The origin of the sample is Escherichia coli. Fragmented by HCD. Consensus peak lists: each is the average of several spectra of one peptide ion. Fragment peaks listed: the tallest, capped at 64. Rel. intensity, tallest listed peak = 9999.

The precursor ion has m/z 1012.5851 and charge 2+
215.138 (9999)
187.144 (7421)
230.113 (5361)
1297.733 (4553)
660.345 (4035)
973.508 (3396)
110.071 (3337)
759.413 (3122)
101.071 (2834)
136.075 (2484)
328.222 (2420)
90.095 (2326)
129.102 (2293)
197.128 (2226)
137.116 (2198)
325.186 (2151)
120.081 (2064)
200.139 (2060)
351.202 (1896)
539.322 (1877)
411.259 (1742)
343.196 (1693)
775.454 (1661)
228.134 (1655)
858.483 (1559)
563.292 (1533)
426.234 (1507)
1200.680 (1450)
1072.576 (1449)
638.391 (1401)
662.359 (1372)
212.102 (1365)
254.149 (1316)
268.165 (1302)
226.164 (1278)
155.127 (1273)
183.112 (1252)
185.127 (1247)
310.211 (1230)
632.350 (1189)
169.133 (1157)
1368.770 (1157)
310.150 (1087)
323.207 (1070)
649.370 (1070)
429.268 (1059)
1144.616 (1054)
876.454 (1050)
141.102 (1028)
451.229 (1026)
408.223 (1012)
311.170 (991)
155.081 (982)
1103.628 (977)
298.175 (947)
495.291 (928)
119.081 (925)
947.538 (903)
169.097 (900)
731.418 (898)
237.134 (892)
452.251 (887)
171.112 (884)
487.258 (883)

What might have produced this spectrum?
TLLTQVAPPGVTAHVVDVAK[Label:13C(6)15N(2)]
Chance of being right: 0.99

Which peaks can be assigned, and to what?
215.14 -> b2+, 187.14 -> a2+, 1297.73 -> y13+, 110.07 -> H immonium, 101.07 -> Q immonium, 328.22 -> b3+, 197.13 -> b2-H2O+, 137.12 -> y1-H2O+, 325.19 -> int. LTQ-H2O, 351.20 -> int. PPGV, 539.32 -> y5+, 411.26 -> b4-H2O+, 343.20 -> int. LTQ, 775.45 -> y7+, 563.29 -> int. PGVTAH, 426.23 -> int. PGVTA, 1200.68 -> y12+, 638.39 -> y6+, 254.15 -> int. PGV, 268.17 -> int. VAP, 226.16 -> y2+, 155.13 -> y1+, 310.21 -> b3-H2O+, 1368.77 -> y14+, 310.15 -> int. TAH, 649.37 -> y13++, 429.27 -> b4+, 451.23 -> int. HVVD, 1103.63 -> y11+, 947.54 -> y9+, 452.25 -> int. PPGVT

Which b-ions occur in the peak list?
b2, b3 and b4.

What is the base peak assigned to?
Ion b2+ is the peak at m/z 215.138: the first 2 residues (TL), charge 1+.